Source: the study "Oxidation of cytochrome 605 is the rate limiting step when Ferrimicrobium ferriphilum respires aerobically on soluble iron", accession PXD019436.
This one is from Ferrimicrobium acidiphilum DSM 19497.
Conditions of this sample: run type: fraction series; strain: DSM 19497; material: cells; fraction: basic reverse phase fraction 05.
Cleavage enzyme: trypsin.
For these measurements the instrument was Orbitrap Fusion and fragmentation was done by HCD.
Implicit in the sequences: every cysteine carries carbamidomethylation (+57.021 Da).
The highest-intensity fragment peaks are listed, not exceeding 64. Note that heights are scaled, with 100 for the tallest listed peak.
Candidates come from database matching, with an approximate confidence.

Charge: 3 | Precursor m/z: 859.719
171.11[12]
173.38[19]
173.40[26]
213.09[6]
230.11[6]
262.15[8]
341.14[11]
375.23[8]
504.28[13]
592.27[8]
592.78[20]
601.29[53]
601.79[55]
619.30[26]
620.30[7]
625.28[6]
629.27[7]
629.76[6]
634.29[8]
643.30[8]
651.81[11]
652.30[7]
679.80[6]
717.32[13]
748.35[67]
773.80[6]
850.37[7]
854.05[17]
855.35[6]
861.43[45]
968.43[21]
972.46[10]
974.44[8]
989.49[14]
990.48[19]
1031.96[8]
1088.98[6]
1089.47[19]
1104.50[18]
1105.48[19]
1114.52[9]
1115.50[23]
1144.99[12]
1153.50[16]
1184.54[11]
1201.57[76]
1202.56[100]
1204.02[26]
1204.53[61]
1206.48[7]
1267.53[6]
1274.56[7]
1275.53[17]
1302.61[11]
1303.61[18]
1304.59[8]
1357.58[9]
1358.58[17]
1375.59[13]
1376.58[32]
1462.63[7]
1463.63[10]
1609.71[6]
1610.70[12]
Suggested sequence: no confident match
Neutral mass: 2576.135 Da